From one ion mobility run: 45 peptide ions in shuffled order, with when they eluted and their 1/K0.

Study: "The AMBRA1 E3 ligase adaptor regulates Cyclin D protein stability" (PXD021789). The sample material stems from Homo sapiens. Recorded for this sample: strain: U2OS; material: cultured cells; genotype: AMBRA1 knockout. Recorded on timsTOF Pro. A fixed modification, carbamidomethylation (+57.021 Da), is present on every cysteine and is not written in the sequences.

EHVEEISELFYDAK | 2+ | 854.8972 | 23.0 min | 1.038
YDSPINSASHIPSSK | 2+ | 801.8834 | 13.0 min | 1.048
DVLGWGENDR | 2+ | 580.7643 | 16.9 min | 0.909
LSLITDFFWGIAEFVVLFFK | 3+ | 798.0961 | 47.6 min | 1.037
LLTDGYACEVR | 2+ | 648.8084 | 15.5 min | 0.971
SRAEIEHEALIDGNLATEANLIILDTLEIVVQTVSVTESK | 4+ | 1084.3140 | 47.1 min | 1.039
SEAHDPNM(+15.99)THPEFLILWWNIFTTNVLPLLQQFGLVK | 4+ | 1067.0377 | 47.1 min | 1.036
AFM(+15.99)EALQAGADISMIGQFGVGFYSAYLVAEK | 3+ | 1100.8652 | 44.8 min | 1.132
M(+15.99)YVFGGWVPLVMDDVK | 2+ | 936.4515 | 35.6 min | 1.158
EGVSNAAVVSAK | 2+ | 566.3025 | 8.0 min | 0.896
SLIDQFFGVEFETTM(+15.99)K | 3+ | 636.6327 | 34.0 min | 0.893
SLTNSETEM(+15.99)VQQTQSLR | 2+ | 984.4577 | 13.4 min | 1.132
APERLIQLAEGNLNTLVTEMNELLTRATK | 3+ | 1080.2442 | 47.9 min | 1.246
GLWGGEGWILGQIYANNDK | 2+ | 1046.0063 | 33.7 min | 1.196
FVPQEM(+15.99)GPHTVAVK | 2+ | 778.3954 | 11.5 min | 1.073
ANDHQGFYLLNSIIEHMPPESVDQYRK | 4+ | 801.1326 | 31.5 min | 0.998
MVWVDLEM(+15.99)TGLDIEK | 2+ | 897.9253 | 29.4 min | 1.120
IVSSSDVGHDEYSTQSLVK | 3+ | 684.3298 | 15.0 min | 0.972
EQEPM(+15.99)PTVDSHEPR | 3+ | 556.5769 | 7.3 min | 0.868
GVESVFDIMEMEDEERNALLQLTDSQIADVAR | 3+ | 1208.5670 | 39.8 min | 1.206
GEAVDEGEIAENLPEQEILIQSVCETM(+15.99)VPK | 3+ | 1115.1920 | 30.7 min | 1.224
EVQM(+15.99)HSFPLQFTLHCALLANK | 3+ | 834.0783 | 26.5 min | 1.044
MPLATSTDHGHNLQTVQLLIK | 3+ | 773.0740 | 22.2 min | 0.985
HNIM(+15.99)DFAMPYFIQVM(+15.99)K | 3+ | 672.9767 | 27.9 min | 0.946
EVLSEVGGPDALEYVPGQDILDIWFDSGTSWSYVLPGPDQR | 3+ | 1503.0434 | 45.8 min | 1.256
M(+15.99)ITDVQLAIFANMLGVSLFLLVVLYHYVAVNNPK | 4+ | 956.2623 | 47.5 min | 1.168
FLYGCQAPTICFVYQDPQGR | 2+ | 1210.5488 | 27.3 min | 1.265
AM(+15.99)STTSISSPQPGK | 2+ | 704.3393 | 6.9 min | 0.967
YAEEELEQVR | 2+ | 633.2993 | 13.1 min | 0.930
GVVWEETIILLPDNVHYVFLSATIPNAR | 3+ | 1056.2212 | 39.5 min | 1.097
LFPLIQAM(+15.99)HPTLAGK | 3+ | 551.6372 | 22.7 min | 0.883
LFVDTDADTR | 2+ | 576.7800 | 13.4 min | 0.902
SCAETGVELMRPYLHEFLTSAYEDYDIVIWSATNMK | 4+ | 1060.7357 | 43.4 min | 1.048
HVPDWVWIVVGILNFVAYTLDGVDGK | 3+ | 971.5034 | 47.6 min | 1.076
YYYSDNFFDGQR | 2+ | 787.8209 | 20.3 min | 1.037
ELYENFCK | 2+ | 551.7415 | 13.5 min | 0.896
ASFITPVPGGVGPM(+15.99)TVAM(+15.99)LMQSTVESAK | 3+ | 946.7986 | 37.2 min | 1.028
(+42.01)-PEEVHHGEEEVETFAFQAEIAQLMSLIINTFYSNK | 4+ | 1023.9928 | 47.1 min | 1.087
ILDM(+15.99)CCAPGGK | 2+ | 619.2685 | 8.3 min | 0.911
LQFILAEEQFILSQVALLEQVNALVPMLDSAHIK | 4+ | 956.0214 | 47.0 min | 1.188
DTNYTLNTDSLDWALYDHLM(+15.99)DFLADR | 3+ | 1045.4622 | 40.2 min | 1.068
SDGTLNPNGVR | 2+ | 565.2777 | 7.2 min | 0.884
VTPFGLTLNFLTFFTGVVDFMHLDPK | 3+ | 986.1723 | 47.1 min | 1.156
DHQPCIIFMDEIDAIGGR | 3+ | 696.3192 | 30.7 min | 0.876
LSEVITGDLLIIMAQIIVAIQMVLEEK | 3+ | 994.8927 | 47.6 min | 1.221